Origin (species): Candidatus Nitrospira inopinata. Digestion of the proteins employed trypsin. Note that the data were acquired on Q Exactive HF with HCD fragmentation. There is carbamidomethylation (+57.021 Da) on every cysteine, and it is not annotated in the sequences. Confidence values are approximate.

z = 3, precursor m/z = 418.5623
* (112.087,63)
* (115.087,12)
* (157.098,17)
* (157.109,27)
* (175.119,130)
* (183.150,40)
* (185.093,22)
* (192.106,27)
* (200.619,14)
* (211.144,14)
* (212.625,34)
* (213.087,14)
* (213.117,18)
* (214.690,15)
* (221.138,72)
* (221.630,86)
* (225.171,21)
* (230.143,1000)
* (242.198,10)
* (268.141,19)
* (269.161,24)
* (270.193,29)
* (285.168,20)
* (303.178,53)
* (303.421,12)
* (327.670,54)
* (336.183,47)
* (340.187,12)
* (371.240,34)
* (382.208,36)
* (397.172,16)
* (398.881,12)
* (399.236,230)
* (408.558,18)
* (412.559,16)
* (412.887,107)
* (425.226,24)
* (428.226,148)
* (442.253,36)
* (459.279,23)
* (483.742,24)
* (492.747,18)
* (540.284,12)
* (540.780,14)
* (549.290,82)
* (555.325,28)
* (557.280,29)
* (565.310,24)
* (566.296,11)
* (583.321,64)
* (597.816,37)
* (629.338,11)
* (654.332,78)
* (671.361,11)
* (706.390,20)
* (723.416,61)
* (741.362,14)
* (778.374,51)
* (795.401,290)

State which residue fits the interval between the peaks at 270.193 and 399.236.
The gap amounts to 129.043; the matching residue is glutamate (E) at residue mass 129.043.

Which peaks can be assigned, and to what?
y1+ +R at 175.119; y3+ +QR at 459.279; y3++ at 230.143; y5+ +PD at 671.361; y5++ at 336.183; y7++ +PS at 428.226; y8++ +E at 492.747; y9++ +I at 549.290; b2+ +RI at 270.193; b3+ +E at 399.236; b5+ +PS at 583.321; b7+ +PD at 795.401; b9++ +QR at 540.284; y1-H2O+ at 157.109; y3-NH3+ at 442.253; y3-NH3++ at 221.630; y4-NH3+ at 557.280; y5-NH3+ at 654.332; y5-NH3++ at 327.670; y6-NH3+ at 741.362; y8-H2O++ at 483.742; y9-NH3++ at 540.780; b3-NH3+ at 382.208; b5-H2O+ at 565.310; b5-NH3+ at 566.296; b7-NH3+ at 778.374; a2+ at 242.198; a3+ at 371.240; a5+ at 555.325; precursor-H2O+++ at 412.559; precursor-NH3+++ at 412.887; int(PS-CO) at 157.098; int(PS) at 185.093; int(PD) at 213.087; int(QR) at 285.168; int(IEP) at 340.187; int(PSPD) at 397.172; Imm-R-NH3 at 112.087

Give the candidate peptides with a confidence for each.
RIEPSPDQRR [0.99]

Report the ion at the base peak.
Peak at m/z 230.143, assigned y3++: the last 3 residues (QRR), charge 2+.

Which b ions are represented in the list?
b2, b3, b5, b7 and b9.

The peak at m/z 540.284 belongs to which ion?
m/z 540.284, ion b9++, the first 9 residues (RIEPSPDQR), charge 2+.

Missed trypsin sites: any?
2 in total, after R1 and R9.